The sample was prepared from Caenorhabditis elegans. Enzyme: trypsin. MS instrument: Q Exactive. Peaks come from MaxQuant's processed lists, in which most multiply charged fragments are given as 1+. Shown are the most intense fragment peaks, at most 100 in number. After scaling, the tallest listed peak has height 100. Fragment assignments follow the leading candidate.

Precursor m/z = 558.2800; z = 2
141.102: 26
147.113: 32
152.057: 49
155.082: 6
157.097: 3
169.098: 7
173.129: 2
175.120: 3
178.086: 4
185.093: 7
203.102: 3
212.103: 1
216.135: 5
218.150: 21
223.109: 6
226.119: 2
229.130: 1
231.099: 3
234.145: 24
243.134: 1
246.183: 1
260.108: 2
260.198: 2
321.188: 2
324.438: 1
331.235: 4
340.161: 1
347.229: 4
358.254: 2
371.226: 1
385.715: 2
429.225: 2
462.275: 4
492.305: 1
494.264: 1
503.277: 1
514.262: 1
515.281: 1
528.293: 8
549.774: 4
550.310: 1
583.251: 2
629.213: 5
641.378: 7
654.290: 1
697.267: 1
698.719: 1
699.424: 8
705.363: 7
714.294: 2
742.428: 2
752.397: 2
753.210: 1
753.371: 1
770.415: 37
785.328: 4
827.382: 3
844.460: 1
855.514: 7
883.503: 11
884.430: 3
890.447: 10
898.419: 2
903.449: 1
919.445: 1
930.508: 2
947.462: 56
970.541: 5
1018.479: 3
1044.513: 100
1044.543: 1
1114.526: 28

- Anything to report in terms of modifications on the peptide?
  Nope.

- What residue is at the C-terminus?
  Lysine (K).

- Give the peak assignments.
  141.102: a2; 147.113: y1; 155.082: internal PG; 169.098: b2; 212.103: internal PGG; 218.150: y2; 226.119: b3; 331.235: y3; 340.161: internal PGGQ; 462.275: y4; 549.774: precursor-NH3 2+; 583.251: internal PGGQNE; 654.290: b7; 705.363: y6; 785.328: b8; 890.447: y8; 898.419: b9; 947.462: y9; 1044.513: y10

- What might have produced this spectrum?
  APGGQNEMLAK (99%)

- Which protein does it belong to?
  Surfeit locus protein 4 homolog (sft-4, Q18864), residues 6 to 16.